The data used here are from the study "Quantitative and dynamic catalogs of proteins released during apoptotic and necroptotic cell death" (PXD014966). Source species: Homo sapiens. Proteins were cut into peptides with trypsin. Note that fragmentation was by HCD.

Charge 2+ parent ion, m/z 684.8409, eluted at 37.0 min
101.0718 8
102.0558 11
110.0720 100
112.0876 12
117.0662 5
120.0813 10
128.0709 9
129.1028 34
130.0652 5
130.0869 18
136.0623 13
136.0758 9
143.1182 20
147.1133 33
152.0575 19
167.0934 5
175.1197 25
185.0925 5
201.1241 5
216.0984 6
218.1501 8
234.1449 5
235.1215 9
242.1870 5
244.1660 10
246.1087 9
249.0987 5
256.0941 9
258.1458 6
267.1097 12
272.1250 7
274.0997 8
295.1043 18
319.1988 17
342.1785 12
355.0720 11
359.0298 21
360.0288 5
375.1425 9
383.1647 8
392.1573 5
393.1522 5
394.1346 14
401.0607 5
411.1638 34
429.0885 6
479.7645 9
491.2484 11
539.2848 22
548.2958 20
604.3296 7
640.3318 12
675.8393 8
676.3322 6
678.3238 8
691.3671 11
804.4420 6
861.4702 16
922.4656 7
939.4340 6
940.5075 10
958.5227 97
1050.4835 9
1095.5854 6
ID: (cam)-SEHPGLSIGDTAK (70%)
Peak labels: 102.06 immonium E | 110.07 immonium H | 117.07 a1 | 129.10 y1-H2O | 130.09 y1-NH3 | 147.11 y1 | 201.12 y2-NH3 | 218.15 y2 | 235.12 int HP | 246.11 a2 | 249.10 int EH-H2O | 256.09 b2-H2O | 258.15 int GLS | 267.11 int EH | 319.20 y3 | 383.16 a3 | 393.15 b3-H2O | 411.16 b3 | 479.76 y10^2 | 491.25 y5 | 539.28 y11-H2O^2 | 548.30 y11^2 | 604.33 y6 | 675.84 prec-H2O^2 | 676.33 prec-NH3^2 | 678.32 b6 | 691.37 y7 | 804.44 y8 | 861.47 y9 | 940.51 y10-H2O | 958.52 y10 | 1050.48 b10 | 1095.59 y11